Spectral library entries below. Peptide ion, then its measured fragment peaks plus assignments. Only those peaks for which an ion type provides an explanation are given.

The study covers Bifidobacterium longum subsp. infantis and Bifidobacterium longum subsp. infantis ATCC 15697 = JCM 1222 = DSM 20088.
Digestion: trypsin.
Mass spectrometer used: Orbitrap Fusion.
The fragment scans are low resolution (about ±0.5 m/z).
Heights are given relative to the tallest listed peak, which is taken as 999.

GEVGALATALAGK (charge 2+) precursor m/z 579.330
204.2	99	y2+
275.2	207	y3+
286.2	136	b3+
343.2	51	b4+
386.3	49	a5+
388.3	248	y4+
389.3	51	y4+ iso1
396.3	88	b5-H2O+
414.3	258	b5+
415.2	46	b5+ iso1
459.4	277	y5+
460.4	44	y5+ iso1
486.4	492	y11++
499.4	77	a6+
509.4	149	b6-H2O+
510.3	33	b6-H2O+ iso1
527.4	599	b6+
528.4	134	b6+ iso1
560.4	553	y6+
561.4	158	y6+ iso1
598.4	310	b7+
599.4	93	b7+ iso1
613.5	48	y7-H2O+
631.5	999	y7+
632.5	314	y7+ iso1
681.4	59	b8-H2O+
699.4	173	b8+
700.5	65	b8+ iso1
726.5	37	y8-H2O+
744.6	670	y8+
745.5	269	y8+ iso1
752.4	86	b9-H2O+
753.4	26	b9-H2O+ iso1
770.5	196	b9+
771.5	73	b9+ iso1
815.6	167	y9+
816.6	73	y9+ iso1
865.5	64	b10-H2O+
872.6	719	y10+
873.6	312	y10+ iso1
883.6	254	b10+
884.5	112	b10+ iso1
936.6	48	b11-H2O+
954.6	252	b11+
955.6	148	b11+ iso1
971.6	179	y11+
972.6	91	y11+ iso1
1011.6	36	b12+
How sure: firm